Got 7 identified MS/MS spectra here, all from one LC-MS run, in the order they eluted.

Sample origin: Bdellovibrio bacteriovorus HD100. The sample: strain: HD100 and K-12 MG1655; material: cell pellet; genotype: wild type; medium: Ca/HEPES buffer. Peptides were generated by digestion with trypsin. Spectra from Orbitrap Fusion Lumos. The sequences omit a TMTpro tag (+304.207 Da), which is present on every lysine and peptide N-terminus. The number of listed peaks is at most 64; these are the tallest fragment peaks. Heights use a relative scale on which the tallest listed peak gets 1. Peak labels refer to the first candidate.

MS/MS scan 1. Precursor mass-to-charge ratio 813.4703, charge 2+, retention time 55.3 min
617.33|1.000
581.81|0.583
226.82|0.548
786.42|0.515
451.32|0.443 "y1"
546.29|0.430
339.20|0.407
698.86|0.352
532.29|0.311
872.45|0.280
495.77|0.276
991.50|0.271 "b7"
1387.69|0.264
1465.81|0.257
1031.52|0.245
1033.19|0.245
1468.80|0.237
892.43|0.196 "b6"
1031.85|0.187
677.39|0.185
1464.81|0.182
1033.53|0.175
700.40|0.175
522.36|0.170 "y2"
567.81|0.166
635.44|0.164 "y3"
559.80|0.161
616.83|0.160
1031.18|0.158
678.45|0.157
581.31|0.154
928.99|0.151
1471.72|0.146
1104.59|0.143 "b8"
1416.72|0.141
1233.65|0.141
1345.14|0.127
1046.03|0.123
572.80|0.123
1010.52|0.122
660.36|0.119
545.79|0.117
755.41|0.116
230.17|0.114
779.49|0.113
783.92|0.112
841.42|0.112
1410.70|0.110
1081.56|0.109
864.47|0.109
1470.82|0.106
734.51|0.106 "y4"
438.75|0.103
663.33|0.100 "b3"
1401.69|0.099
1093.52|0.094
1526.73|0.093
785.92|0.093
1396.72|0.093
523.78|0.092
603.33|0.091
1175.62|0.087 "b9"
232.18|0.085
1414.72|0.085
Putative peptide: NDEASAVLAK (90%)

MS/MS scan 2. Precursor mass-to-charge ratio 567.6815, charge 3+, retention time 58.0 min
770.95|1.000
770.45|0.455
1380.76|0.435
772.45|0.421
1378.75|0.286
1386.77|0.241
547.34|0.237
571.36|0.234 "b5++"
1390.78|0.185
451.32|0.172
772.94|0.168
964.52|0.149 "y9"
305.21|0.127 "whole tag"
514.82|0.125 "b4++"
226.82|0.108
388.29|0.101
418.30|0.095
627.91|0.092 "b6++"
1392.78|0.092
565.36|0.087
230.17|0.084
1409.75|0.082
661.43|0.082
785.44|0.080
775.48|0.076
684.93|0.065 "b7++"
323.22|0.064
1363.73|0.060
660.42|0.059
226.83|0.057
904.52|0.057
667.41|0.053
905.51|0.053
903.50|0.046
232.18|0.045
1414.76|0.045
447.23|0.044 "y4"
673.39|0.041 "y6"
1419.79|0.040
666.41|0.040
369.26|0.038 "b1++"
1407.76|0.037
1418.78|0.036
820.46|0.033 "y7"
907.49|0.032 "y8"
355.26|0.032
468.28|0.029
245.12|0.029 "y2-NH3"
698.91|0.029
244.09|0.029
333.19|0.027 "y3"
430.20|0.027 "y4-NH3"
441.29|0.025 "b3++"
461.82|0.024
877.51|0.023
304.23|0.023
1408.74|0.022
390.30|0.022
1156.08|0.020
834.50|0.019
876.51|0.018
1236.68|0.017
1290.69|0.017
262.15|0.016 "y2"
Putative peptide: KGSFLINASR (90%)

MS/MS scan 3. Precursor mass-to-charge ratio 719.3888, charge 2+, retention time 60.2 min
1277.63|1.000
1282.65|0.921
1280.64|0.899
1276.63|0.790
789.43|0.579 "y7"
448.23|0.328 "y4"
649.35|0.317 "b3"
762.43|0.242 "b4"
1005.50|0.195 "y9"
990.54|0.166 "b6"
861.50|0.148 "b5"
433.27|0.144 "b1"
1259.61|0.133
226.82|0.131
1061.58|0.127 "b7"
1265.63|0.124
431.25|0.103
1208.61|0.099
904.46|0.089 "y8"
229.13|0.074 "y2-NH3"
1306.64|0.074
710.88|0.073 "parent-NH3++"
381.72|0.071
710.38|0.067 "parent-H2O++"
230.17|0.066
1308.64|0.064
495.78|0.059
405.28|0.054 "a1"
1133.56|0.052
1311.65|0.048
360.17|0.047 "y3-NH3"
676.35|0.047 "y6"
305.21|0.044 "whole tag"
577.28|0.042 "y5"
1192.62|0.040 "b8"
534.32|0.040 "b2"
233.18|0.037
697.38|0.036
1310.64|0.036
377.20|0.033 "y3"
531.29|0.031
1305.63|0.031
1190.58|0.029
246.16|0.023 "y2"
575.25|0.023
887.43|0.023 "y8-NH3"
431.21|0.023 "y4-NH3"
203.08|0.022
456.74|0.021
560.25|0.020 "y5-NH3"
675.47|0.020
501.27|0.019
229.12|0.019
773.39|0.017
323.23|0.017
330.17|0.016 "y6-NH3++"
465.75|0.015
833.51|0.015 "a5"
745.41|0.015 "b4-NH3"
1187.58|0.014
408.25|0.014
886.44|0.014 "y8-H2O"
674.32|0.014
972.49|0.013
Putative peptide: QTDLVEAMAR (99%)

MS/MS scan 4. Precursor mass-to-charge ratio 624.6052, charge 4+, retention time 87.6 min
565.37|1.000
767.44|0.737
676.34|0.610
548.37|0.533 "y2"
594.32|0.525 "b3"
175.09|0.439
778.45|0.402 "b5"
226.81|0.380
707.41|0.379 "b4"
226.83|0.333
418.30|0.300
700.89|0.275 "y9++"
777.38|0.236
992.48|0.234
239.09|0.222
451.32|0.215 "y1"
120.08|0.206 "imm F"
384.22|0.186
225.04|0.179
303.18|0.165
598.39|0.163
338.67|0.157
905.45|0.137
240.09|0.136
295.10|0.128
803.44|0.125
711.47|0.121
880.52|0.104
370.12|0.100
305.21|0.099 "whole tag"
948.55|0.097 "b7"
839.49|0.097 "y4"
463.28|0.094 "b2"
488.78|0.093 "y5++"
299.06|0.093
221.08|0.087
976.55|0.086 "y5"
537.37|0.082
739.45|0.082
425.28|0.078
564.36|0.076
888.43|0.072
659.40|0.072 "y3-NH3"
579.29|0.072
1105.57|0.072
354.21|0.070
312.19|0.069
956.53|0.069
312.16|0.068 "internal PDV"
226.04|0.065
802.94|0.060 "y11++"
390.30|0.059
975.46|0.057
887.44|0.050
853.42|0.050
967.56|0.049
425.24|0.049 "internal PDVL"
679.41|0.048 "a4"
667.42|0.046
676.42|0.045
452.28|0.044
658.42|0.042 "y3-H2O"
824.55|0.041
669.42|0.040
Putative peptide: TGMLALGFPDVLHYQPK (99%)

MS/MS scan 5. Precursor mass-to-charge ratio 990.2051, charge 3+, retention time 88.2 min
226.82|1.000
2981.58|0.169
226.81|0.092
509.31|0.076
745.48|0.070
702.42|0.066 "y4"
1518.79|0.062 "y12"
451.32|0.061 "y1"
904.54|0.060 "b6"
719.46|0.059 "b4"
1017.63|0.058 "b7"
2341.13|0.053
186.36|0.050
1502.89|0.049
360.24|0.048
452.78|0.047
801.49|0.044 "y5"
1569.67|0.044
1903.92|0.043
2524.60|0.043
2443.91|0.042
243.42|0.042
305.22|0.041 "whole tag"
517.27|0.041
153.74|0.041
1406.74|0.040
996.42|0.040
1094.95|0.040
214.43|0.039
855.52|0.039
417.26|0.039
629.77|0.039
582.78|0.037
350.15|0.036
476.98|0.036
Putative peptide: STLLNAIAGFSAPSDGDVFVGGHK (90%)

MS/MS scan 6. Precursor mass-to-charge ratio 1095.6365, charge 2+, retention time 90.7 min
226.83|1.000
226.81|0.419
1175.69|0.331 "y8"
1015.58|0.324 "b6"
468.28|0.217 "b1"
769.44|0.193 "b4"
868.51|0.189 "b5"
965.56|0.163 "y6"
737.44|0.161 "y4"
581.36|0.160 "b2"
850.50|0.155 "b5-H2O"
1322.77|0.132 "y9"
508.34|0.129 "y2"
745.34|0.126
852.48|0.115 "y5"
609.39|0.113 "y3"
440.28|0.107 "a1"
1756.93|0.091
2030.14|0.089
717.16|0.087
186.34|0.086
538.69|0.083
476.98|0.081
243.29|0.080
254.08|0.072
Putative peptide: YLSTVFPILDQTGK (99%)

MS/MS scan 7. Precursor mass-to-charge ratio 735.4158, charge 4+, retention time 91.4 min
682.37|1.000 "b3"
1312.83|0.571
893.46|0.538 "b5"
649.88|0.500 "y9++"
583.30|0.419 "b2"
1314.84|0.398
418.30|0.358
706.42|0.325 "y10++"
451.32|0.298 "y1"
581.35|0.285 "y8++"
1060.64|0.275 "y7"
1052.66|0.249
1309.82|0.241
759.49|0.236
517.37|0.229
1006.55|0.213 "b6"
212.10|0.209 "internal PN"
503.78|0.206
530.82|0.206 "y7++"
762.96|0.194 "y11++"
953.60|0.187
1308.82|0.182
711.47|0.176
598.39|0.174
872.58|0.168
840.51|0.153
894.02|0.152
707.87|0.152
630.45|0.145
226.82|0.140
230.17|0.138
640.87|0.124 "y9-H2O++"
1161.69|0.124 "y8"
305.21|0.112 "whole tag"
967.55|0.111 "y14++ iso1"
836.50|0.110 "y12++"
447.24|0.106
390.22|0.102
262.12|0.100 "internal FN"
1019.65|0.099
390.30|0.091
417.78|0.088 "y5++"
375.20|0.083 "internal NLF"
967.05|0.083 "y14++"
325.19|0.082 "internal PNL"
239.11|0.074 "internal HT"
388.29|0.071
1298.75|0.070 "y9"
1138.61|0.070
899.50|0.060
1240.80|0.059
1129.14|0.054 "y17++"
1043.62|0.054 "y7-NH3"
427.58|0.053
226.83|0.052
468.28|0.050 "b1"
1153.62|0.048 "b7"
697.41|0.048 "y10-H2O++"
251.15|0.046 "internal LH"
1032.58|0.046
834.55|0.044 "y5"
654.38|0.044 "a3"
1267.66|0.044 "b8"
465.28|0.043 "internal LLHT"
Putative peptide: YDVPNLFNFLLHTPEGGLRK (99%)
Likely also present: IVLELFK (2+), giving b2 (517.37) | y2 (598.39) | b3 (630.45) | y3 (711.47) | b4 (759.49) | y4 (840.51) | b5 (872.58) | y5 (953.60) | b6 (1019.65) | y6 (1052.66)